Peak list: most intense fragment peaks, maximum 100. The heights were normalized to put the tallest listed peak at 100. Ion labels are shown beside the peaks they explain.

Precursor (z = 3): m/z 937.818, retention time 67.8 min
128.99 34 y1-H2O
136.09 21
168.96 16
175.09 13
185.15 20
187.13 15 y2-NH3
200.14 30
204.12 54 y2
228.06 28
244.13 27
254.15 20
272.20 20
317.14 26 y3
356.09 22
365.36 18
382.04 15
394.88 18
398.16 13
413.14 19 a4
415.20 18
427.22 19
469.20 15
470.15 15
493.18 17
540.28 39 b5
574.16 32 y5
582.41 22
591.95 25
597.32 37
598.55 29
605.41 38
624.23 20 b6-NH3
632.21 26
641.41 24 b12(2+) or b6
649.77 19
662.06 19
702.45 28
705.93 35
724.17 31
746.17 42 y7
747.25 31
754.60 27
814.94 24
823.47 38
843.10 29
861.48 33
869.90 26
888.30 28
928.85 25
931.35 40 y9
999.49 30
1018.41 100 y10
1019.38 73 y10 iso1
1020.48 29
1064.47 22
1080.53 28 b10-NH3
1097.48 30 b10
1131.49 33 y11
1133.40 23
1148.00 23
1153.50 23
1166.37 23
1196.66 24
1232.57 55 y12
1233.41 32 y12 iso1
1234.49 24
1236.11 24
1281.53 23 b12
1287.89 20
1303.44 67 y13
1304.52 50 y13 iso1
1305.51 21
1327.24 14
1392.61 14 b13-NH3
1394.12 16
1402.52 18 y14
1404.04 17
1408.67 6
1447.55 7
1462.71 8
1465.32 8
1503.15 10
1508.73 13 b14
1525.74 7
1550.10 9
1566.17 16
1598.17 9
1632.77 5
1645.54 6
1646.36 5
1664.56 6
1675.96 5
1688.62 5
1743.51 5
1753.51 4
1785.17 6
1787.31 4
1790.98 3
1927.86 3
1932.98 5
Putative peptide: QSKPVTTPEEIAQVATISANGDQEIGK (99%)
Chemical formula: C119H199N33O45; Monoisotopic mass: 2810.4298 Da; Taxon: Xenopus laevis; Observed mass: 2810.432 Da; Residues the ladder does not order: Q1-V5, T6-E10, I11-A12, A19-N20, G21-D22, Q23-E24, G26-K27

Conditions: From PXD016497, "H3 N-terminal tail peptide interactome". The specimen is from Xenopus laevis. Sample conditions: material: egg extract; extract: biotinylated H3.3 N-terminal tail peptide pull-down, streptavidin beads. Digestion was done with trypsin. Data were collected with HCD fragmentation on Orbitrap Fusion. Fragments were measured at unit resolution, so match them within 0.5 m/z.